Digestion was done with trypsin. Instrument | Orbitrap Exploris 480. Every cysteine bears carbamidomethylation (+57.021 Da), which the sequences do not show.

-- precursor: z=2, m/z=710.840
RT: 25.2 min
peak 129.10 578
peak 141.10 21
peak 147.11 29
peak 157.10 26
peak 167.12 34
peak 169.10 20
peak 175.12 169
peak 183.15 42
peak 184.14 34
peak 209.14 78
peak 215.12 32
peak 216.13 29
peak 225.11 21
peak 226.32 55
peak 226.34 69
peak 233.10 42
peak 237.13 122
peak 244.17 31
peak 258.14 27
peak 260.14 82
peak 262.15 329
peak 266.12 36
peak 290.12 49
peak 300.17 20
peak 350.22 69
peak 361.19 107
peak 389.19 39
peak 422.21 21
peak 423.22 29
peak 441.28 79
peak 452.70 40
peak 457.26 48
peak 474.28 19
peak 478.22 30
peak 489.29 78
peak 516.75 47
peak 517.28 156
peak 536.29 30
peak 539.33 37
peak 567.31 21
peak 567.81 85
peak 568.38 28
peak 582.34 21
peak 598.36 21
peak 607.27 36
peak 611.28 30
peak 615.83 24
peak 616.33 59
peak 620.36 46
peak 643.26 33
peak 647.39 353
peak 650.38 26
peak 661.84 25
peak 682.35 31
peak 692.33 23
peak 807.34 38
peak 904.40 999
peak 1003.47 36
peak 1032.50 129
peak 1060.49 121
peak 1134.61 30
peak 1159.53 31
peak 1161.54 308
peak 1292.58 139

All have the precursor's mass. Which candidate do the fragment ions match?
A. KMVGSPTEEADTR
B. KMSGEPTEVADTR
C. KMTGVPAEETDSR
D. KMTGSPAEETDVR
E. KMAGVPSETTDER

Selected: C, KMTGVPAEETDSR.

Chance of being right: 99%
Fragment matches: int. GV-CO at 129.10, int. PA-CO at 141.10, int. GV at 157.10, int. PA at 169.10, y1 at 175.12, int. MT at 233.10, int. TGV at 258.14, b2 at 260.14, y2 at 262.15, int. MTG at 290.12, b3 at 361.19, int. MTGV at 389.19, y8(2+) at 452.70, y4 at 478.22, a5 at 489.29, b5 at 517.28, y5 at 607.27, int. PAEETD at 643.26, y7 at 807.34, y8 at 904.40, y9 at 1003.47, y10 at 1060.49, b11 at 1159.53, y11 at 1161.54, y12 at 1292.58